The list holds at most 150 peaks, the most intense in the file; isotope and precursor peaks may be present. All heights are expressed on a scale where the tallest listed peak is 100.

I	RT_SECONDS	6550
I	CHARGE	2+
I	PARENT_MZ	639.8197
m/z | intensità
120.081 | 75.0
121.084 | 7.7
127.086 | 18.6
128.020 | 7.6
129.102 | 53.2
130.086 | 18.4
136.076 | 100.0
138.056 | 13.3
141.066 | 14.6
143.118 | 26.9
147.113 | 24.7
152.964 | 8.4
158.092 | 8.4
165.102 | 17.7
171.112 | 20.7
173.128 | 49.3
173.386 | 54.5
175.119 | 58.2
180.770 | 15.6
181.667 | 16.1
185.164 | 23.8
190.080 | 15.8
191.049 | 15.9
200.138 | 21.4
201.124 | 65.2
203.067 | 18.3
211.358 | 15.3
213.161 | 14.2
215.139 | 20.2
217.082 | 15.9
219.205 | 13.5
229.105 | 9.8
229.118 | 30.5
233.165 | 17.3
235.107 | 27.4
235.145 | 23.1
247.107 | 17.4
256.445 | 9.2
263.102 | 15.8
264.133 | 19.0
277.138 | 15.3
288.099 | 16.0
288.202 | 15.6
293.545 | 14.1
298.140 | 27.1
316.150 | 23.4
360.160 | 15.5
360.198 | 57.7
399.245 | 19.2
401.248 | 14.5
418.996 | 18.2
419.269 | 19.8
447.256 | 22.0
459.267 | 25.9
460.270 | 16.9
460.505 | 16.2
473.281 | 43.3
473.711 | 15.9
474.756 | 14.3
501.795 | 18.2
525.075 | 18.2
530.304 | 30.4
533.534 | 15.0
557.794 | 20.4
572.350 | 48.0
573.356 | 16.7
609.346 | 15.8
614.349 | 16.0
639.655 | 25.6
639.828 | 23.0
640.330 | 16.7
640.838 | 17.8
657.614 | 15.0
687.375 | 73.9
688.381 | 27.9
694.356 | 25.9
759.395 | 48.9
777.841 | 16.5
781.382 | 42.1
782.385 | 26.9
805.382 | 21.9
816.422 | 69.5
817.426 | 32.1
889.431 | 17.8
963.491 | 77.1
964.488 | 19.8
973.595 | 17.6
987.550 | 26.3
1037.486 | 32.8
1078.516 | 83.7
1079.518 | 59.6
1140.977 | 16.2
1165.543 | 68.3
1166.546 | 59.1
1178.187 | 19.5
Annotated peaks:
- 175.119: y1 +R
- 360.198: y3 +GQ
- 473.281: y4 +I
- 572.350: y5 +V
- 687.375: y6 +D
- 816.422: y7 +E
- 963.491: y8 +F
- 1078.516: y9 +D
- 1165.543: y10 +S
- 201.124: b2 +IS
- 316.150: b3 +D
- 158.092: y1-17
- 298.140: b3-18
- 173.128: a2
- 120.081: immonium F
- 121.084: immonium F iso1
- 573.356: y5 iso1
- 688.381: y6 iso1
- 817.426: y7 iso1
- 964.488: y8 iso1
- 1079.518: y9 iso1
- 1166.546: y10 iso1
Likeliest peptide: ISDFEDVIGQR
Assignment confidence: near certain, 99%
Could also be: none in contention
Formula: C55H87N15O20 | Cleavages seen: 9 of 10 | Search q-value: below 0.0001 | Neutral mass: 1277.625 Da

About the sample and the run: Sample details: organism: human gut microbiota; material: fecal microbes (stool). The enzyme used for digestion was trypsin. Mass spectrometer: Orbitrap Fusion. Fragmentation method: HCD.